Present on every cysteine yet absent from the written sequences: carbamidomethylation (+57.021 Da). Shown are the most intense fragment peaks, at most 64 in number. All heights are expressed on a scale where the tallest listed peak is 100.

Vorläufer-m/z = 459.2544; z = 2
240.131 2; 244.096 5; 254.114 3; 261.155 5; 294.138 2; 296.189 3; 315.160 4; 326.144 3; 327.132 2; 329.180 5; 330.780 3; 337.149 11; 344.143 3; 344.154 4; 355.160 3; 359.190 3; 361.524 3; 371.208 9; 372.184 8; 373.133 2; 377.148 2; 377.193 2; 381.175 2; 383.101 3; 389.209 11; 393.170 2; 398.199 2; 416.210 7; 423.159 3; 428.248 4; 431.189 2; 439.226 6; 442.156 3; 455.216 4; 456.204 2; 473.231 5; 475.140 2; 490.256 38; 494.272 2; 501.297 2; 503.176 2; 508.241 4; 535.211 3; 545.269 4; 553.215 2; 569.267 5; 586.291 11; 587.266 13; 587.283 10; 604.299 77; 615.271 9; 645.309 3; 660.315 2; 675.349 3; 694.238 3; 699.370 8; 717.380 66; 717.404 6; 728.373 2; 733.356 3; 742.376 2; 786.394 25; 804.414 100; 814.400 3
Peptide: LSINTQNK, secure
Intensity explained: 71%
Backbone bonds with an ion: 6 of 7
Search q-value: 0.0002
Protein match: Complement C3 (C3, Q2UVX4)
Measured neutral mass: 916.494 Da
Peak identities:
| m/z | ion |
|---|---|
| 804.414 | y7+ |
| 604.299 | y5+ |
| 717.380 | y6+ |
| 490.256 | y4+ |
| 786.394 | y7-H2O+ |
| 389.209 | y3+ |
| 586.291 | y5-H2O+ |
| 587.283 | y5-NH3+ |
| 699.370 | y6-H2O+ |
| 372.184 | y3-NH3+ |
| 416.210 | SINT internal |
| 261.155 | y2+ |
| 329.180 | INT internal |
| 473.231 | y4-NH3+ |
| 428.248 | b4+ |
| 344.154 | NTQ internal |
| 359.190 | y6++ |
| 326.144 | NTQ-H2O internal |
| 296.189 | b3-H2O+ |
| 294.138 | y5-NH3++ |

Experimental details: This sample is of Bos taurus origin. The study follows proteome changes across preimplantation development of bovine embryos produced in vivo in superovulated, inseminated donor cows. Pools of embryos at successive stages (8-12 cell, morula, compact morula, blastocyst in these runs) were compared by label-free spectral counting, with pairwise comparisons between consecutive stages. Conditions of this sample: strain: Holstein (donor dams); material: pooled embryos; setting: developed in vivo; time: 8-12 cell stage. Digestion enzyme: trypsin. Acquisition was done on timsTOF Pro.